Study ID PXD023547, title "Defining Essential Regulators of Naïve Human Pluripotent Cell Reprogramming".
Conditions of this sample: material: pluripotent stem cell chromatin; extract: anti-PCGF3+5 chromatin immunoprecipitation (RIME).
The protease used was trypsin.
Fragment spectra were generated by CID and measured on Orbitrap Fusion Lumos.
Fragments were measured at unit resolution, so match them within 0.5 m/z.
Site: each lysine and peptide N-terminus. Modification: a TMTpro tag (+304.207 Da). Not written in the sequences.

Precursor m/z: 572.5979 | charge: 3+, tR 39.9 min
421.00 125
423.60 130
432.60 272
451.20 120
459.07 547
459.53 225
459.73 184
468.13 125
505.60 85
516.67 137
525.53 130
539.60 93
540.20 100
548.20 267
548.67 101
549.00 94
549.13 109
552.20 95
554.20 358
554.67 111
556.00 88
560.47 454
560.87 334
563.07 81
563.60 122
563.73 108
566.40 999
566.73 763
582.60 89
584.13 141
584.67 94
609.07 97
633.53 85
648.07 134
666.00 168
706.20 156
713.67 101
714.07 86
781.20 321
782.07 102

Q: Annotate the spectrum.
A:
421.00  y3 +MDR
552.20  y4 +M
609.07  y5 +G
666.00  y6 +G
781.20  y7 +D
505.60  y10++ +GTA
706.20  b3 +SWQ
554.20  b8++
582.60  b9++ +G
713.67  b11++ +MM
459.07  b6-H2O++
468.13  b6++ or y9-H2O++
566.40  parent-H2O+++
782.07  y7 M+1

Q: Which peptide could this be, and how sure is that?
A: SWQGTADGGMMDR
Est. probability: 99%

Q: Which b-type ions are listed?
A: b3, b8, b9 and b11.

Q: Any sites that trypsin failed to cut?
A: Zero missed sites.

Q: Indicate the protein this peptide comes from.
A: Scaffold attachment factor B1 (SAFB, Q15424), residues 832 to 844.